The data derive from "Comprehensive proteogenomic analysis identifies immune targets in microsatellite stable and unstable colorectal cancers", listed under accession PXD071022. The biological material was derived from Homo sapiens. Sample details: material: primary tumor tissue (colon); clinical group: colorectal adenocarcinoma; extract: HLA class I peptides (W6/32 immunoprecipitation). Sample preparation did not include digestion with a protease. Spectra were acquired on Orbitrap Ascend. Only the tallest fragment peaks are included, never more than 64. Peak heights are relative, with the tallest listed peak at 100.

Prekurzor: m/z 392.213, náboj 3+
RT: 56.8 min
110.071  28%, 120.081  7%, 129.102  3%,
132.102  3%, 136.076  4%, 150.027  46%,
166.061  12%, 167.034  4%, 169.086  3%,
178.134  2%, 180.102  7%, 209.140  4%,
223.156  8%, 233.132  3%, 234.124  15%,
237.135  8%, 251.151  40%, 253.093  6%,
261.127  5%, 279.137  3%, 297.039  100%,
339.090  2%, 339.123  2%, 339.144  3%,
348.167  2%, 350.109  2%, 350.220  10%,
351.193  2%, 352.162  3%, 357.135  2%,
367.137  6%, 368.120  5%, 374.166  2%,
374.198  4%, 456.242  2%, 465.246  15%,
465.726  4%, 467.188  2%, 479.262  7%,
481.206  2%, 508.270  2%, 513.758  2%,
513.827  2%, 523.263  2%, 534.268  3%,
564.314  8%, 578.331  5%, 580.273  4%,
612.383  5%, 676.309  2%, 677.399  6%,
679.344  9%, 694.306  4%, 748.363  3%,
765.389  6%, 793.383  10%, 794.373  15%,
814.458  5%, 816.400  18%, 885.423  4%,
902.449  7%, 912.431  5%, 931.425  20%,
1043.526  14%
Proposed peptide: IHVEVVHDNL
P(correct): 99%
Formula: C52H83N15O16 | Calculated monoisotopic mass: 1173.6142 Da | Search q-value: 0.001 | Protein match: Lysine-specific demethylase 3A (KDM3A, Q9Y4C1) | Location: 239-248 | Species: Homo sapiens | Observed mass: 1173.617 Da
Peak annotations:
- immonium H, 110.071
- y1, 132.102
- a2, 223.156
- b2, 251.151
- b3, 350.220
- int VHD, 352.162
- int HDN, 367.137
- b8-H2O^2, 456.242
- b8^2, 465.246
- b4, 479.262
- y4-NH3, 481.206
- b9-NH3^2, 513.758
- b5, 578.331
- y5-NH3, 580.273
- b6, 677.399
- y6-NH3, 679.344
- b7, 814.458
- b9, 1043.526